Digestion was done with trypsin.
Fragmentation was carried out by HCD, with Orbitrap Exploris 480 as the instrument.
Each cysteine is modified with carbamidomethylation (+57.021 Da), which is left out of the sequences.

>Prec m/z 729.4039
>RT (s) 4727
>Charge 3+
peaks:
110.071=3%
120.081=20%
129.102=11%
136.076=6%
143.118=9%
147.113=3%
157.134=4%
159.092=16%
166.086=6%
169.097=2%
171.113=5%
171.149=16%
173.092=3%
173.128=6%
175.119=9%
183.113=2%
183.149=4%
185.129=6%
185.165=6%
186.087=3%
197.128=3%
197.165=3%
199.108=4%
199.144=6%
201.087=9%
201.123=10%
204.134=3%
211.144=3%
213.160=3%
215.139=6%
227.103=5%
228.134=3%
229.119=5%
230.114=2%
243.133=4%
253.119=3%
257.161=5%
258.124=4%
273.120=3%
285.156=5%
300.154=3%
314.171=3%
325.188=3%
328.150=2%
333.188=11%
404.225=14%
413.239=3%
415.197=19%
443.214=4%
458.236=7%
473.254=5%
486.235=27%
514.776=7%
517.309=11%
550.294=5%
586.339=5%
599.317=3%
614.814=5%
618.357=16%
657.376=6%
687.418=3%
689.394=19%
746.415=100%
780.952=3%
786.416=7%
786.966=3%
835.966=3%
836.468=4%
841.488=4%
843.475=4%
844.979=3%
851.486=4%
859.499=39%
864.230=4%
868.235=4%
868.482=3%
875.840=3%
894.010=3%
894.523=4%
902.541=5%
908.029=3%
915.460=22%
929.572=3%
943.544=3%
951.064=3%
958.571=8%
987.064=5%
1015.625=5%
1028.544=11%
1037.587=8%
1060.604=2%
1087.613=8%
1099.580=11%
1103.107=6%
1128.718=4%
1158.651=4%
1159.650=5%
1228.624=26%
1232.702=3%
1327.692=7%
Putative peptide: KNMVLAEELAEVLGATLAGTR 0.99
Mods: none
Formula: C94H164N26O31S
Theoretical neutral mass: 2185.1777 Da
Precursor mass error: +5.6 ppm
Explained intensity: 61%
Cleavages seen: 16 of 20
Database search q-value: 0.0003
Residues the ladder does not order: K1-V4, G19-T20
Fragment assignments: 143.118: internal LG-CO; 157.134: internal LA-CO; 171.113: internal LG; 173.092: internal AT; 175.119: y1; 185.129: internal LA; 185.165: internal VL-CO; 197.128: internal TL-H2O; 201.087: internal AE; 201.123: internal EV-CO; 213.160: internal VL; 215.139: internal TL; 229.119: internal EV; 230.114: internal GAT; 243.133: internal EL; 285.156: b5-NH3++; 300.154: internal AEV; 314.171: internal LAE; 333.188: y3; 404.225: y4; 413.239: internal VLAE; 443.214: internal LAEE; 458.236: b8++; 473.254: b4; 514.776: b9++; 517.309: y5; 550.294: b10++; 586.339: b5; 614.814: b11++; 618.357: y6; 657.376: b6; 689.394: y7; 746.415: y8; 786.416: b7; 841.488: y9-H2O; 859.499: y9; 915.460: b8; 958.571: y10; 1028.544: b9; 1087.613: y11; 1099.580: b10; 1158.651: y12; 1228.624: b11; 1327.692: b12